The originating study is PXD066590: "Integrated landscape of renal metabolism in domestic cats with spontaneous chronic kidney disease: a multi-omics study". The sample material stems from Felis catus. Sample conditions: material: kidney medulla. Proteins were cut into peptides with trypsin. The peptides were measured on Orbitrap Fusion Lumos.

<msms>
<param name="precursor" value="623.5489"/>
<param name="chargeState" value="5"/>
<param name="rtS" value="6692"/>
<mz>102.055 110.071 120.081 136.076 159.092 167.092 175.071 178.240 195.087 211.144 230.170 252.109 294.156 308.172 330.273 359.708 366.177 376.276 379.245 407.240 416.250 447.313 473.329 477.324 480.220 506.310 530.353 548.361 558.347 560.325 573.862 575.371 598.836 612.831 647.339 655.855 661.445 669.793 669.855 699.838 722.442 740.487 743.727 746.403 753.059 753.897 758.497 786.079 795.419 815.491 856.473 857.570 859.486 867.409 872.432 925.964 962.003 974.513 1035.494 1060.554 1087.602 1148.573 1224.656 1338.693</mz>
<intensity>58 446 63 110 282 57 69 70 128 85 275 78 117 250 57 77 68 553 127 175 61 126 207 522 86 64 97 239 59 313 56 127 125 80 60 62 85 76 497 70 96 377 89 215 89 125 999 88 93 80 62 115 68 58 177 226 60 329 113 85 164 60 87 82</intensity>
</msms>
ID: SDK(tmt)WIDIHNPATNEVIGHVPLATK(tmt) [almost certain]
Modified residues: a TMT 6/10/11-plex tag on K3 and a TMT 6/10/11-plex tag on K24 | Precursor error: +0.2 ppm | Cleavages seen: 16 of 23 | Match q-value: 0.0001 | Source protein: methylmalonate-semialdehyde dehydrogenase (CoA acylating) (ALDH6A1, A0ABI8AAA9) | Residues: 88-111 | Order not fixed by the main ion series: S1-K3, P10-A11, T12-E14, V15-G17
Assignments: y(1) (376.276) | y(2) (477.324) | y(3) (548.361) | y(4) (661.445) | y(5) (758.497) | y(6) (857.570) | b(3) (560.325) | b(4) (746.403) | b(5) (859.486) | b(6) (974.513) | b(7) (1087.602) | b(8) (1224.656) | b(8)^2 (612.831) | b(9) (1338.693) | b(9)^2 (669.855) | b(11)^2 (753.897) | b(14)^2 (925.964) | b(17)^2 (1060.554) | b(18)^3 (753.059) | b(19)^3 (786.079) | y(3)-H2O (530.353) | y(5)-H2O (740.487) | y(9)-H2O^2 (573.862) | b(12)-H2O^2 (795.419) | a(2) (175.071) | int GH-CO (167.092) | int GH (195.087) | int PL (211.144) | int HN (252.109) | int GHV (294.156) | int IGH (308.172) | int DIH (366.177) | int VIGH (407.240) | int DIHN (480.220) | imm(E) (102.055) | imm(H) (110.071) | imm(W) (159.092) | intact tag (230.170)